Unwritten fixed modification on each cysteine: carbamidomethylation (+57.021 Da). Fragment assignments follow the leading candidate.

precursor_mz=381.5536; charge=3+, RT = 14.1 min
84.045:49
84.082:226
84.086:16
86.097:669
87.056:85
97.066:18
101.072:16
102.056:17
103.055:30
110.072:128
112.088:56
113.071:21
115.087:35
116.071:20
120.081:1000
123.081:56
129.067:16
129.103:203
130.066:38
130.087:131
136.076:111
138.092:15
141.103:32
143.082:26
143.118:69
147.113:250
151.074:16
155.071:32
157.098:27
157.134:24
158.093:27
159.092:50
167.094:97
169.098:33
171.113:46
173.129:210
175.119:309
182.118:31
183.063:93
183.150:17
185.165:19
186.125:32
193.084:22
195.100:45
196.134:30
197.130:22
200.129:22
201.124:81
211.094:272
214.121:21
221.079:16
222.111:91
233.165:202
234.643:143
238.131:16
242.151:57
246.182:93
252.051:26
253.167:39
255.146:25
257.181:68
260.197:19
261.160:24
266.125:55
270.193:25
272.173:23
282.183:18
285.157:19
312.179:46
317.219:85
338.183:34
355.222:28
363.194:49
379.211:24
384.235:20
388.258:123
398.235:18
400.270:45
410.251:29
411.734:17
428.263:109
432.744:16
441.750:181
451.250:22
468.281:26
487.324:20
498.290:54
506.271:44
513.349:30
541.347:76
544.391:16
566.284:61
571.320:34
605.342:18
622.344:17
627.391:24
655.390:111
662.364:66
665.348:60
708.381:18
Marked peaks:
86.097	immonium L/I
110.072	immonium H
112.088	immonium R-NH3
120.081	immonium F
158.093	y1-NH3
173.129	int(LS-CO)
175.119	y1
201.124	int(LS)
233.165	a2
234.643	y3++
261.160	b2
312.179	y2
398.235	y6++
432.744	y7-H2O++
441.750	y7++
451.250	y3-NH3
468.281	y3
498.290	y8++
566.284	y4-NH3
665.348	y5-NH3
Top hit: FLSLVDRHR
Confidence: near certain
Not ruled out: -
Chemical formula: C51H83N17O13
Calculated monoisotopic mass: 1141.6356 Da
Precursor mass error: +2.9 ppm
Matched intensity: 45%
Backbone bonds with an ion: 6 of 8
Source protein: Mannosylglycerate hydrolase MGH1-like glycoside hydrolase domain-containing protein (NITMOv2_0996, A0A0K2G902)
Residues: 705-713
Taxon: Nitrospira moscoviensis
Order not fixed by the main ion series: L4-D6
Likely also present: LRGTLNVAAVK/3 at m/z 381.24, with y1 147.113, y2 246.182, b2 270.193, y3 317.219, y4 388.258, b4 428.263, y5 487.324, b5 541.347, b6 655.390

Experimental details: The sample comes from Nitrospira moscoviensis. Recorded for this sample: strain: M-1; genome: NZ_CP011801.1; material: cells; medium: NOB mineral salts medium with nitrite; setting: membrane bioreactor, steady state; extract: membrane protein fraction (DDM solubilised). The digesting enzyme was trypsin. Data were collected on Q Exactive.